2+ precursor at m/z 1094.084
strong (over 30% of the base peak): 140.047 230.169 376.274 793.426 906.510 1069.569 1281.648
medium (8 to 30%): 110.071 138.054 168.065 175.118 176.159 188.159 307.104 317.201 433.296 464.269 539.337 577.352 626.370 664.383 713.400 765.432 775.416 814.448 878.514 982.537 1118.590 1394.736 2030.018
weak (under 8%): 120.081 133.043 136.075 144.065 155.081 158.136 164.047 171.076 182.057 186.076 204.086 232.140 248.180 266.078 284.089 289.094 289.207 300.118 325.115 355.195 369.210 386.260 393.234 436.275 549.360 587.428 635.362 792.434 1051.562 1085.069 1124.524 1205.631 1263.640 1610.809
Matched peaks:
376.274,y1 +K[+229.1629]
539.337,y2 +Y
626.370,y3 +S
713.400,y4 +S
814.448,y5 +T
982.537,y7 +PA
1069.569,y8 +S
1281.648,y10 +PD
1394.736,y11 +I
1610.809,y13 +SE
317.201,b1 +[+229.1629]-S
464.269,b2 +F
577.352,b3 +L
664.383,b4 +S
793.426,b5 +E
906.510,b6 +I
1118.590,b8 +PD
1205.631,b9 +S
1051.562,y8-H2O
1263.640,y10-H2O
775.416,b5-H2O
289.207,a1
436.275,a2
549.360,a3
765.432,a5
878.514,a6
1085.069,precursor-H2O^2+
300.118,internal PDS
120.081,immonium F
136.075,immonium Y
230.169,whole tag
Best hit: [+229.1629]-SFLSEIPDSPATSSYK[+229.1629] [99%]
Chemical formula: C93[13C]8H157N19[15N]2O32
Share of listed intensity explained: 74%
Backbone bonds with an ion: 13 of 15
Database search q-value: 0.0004
Observed mass: 2186.153 Da
Order not fixed by the main ion series: P7-D8, P10-A11

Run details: The analysed material came from Nematostella vectensis. Proteolysis: trypsin. The spectra were recorded on Q Exactive.